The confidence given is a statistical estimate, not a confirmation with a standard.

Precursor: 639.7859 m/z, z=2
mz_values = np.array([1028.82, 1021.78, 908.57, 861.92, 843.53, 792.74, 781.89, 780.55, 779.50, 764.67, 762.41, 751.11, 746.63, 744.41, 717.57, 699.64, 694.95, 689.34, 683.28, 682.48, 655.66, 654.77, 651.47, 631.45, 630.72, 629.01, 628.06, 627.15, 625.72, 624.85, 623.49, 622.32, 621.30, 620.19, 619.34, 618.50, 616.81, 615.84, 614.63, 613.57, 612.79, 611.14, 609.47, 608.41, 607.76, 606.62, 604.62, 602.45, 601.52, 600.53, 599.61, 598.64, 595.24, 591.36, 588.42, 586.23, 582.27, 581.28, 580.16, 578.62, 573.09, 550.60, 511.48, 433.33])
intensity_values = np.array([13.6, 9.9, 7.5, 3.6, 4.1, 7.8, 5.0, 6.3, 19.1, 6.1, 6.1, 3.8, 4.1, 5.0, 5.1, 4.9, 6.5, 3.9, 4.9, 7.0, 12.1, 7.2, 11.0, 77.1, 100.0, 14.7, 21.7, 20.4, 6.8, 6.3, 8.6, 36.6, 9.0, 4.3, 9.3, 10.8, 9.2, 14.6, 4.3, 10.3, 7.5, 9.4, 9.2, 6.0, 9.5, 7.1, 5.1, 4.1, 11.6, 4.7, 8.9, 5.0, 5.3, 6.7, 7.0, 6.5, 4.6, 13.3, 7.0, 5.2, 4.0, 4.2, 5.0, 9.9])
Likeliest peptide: QELEQAM(+15.99)EER
Reliability: 0.99
Alternative assignments: none
Elemental formula: C50H83N15O22S; Calculated mass: 1277.5558 Da; Bonds covered: 5 of 9; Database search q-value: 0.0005; Species: Selaginella moellendorffii; Measured neutral mass: 1277.557 Da; Order taken from the database: Q1-E2, A6-M7, E8-R10
Fragment annotation: prec-H2O++ = 630.72 | y6 = 779.50 | y5 = 651.47 | y3 = 433.33 | y8 = 1021.78 | y7 = 908.57 | b6-NH3 = 682.48 | y6 13C = 780.55 | y6-NH3 = 762.41

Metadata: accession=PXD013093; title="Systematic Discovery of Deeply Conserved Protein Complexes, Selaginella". organism=Selaginella moellendorffii. Enzyme used for proteolysis: trypsin. Acquisition instrument: Orbitrap Fusion Lumos. Expect fragment mass errors of up to 0.5 m/z.